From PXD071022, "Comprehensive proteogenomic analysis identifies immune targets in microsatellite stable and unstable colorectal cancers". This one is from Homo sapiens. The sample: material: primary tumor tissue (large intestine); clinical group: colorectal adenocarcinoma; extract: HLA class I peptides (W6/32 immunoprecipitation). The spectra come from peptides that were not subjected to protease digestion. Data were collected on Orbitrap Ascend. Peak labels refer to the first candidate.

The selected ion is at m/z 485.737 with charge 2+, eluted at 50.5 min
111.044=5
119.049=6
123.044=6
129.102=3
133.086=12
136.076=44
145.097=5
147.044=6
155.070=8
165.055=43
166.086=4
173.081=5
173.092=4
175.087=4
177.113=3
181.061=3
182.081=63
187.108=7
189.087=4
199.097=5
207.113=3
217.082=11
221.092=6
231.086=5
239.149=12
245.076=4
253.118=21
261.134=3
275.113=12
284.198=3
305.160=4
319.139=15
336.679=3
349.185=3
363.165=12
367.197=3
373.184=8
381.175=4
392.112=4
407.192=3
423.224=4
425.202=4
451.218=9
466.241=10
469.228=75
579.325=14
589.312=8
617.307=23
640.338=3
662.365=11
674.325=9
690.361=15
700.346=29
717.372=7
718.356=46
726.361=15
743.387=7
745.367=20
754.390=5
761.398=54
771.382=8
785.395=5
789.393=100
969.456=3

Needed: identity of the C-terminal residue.
Tyrosine (Y)

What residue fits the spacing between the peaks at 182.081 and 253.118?
gap=71.037; residue=alanine (A); residue mass=71.037

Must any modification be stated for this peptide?
No, none to report.

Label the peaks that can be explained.
789.393 b7
182.081 y1
761.398 a7
718.356 b6
136.076 Y immonium
700.346 b6-H2O
617.307 b5
253.118 y2
690.361 a6
217.082 b2
373.184 b3
589.312 a5
771.382 b7-H2O
145.097 internal TA-CO
754.390 y6
189.087 a2
173.092 internal TA

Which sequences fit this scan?
SERLMTAY (very strong)
Further peaks fit a co-eluting peptide: DEM[Oxidation]LSRGF/2 at m/z 485.72, with y1 166.086, b2 245.076, b3 392.112, y4 466.241, y5 579.325, y6 726.361